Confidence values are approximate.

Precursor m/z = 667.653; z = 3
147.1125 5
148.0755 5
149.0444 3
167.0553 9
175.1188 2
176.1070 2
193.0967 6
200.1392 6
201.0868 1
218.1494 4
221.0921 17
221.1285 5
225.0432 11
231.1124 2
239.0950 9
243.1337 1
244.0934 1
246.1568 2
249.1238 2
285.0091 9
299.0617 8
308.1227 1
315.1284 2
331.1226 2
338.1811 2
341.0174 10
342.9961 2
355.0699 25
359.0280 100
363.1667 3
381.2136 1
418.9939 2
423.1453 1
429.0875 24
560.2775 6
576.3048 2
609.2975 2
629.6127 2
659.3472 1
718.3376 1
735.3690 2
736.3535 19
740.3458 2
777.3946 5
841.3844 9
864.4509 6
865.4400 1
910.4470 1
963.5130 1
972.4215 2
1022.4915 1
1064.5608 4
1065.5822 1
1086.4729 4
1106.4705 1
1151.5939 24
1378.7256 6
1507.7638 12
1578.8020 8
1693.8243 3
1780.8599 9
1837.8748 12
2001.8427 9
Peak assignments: 147.11 is y1 +K, 218.15 is y2 +A, 381.21 is y3 +Y, 736.35 is y6 +PEQ(+0.98), 864.45 is y7 +K, 963.51 is y8 +V, 1064.56 is y9 +T, 1151.59 is y10 +S, 576.30 is y10++, 1378.73 is y12 +NI, 1507.76 is y13 +E, 1578.80 is y14 +A, 1693.82 is y15 +D, 1780.86 is y16 +S, 1837.87 is y17 +G, 221.09 is b2 +YG, 308.12 is b3 +S, 423.15 is b4 +D, 200.14 is y2-H2O, 718.34 is y6-H2O, 910.45 is y17-H2O++, 193.10 is a2, 315.13 is internal-AEN, 331.12 is internal-GSDA
Putative IDs:
* YGSDAENISTVKPEQ(+0.98)YAK (strong)
Elemental formula: C87H133N21O33
Theoretical neutral mass: 1999.9375 Da
Backbone bonds with an ion: 14 of 17
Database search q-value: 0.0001
Protein match: 1-phosphatidylinositol-5-phosphate 4-kinase (ppk-2, Q9BL73)
Residues: 373-390
Organism: Caenorhabditis elegans
Precursor neutral mass: 1999.937 Da
Order not fixed by the main ion series: N7-I8, P13-Q15

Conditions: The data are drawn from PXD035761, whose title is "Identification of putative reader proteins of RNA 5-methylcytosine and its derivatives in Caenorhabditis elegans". The sample was sourced from Caenorhabditis elegans. Conditions of this sample: material: whole worm lysate, RNA bait pulldown; time: gravid adult; medium: NGM plates with E. coli HB101. The protein sample was treated with trypsin for digestion. The instrument in this experiment was Q Exactive. Peaks come from MaxQuant's processed lists, in which most multiply charged fragments are given as 1+.